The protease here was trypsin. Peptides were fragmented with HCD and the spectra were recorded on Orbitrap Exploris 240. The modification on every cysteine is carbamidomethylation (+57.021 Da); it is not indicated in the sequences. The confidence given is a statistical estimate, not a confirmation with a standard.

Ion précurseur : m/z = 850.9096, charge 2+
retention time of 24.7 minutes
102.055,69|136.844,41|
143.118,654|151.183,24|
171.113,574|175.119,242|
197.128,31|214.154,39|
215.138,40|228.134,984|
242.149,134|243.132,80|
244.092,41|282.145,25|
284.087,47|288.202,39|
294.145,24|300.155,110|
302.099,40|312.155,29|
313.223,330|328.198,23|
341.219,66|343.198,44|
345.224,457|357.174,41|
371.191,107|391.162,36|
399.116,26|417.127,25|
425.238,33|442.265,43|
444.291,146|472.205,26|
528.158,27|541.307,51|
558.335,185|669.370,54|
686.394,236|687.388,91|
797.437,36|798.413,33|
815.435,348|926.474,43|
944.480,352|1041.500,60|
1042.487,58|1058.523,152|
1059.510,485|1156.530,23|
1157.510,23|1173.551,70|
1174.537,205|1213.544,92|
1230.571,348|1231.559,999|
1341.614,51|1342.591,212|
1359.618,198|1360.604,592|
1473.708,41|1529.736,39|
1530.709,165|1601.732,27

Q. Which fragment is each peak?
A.
ion	m/z
y1	175.119
y2	288.202
y3	345.224
y4	444.291
y5	558.335
y6	686.394
y7	815.435
y8	944.480
y9	1059.510
y10	1174.537
y11	1231.559
y12	1360.604
y14	1530.709
y15	1601.732
b2	171.113
b3	228.134
b4	341.219
y3-NH3	328.198
y5-NH3	541.307
y6-NH3	669.370
y7-H2O	797.437
y7-NH3	798.413
y8-H2O	926.474
y9-H2O	1041.500
y9-NH3	1042.487
y10-H2O	1156.530
y10-NH3	1157.510
y11-H2O	1213.544
y12-H2O	1342.591
a2	143.118
a4	313.223
int LE-CO	215.138
int AGL	242.149
int LE	243.132
int GLE-H2O	282.145
int EGD-H2O	284.087
int GLE	300.155
int EGD	302.099
int GLEG	357.174
int AGLE	371.191
int EGDN[+0.9840]	417.127
immonium E	102.055

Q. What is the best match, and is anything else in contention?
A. VAGLEGDN[+0.9840]EEQNVGIR - 98%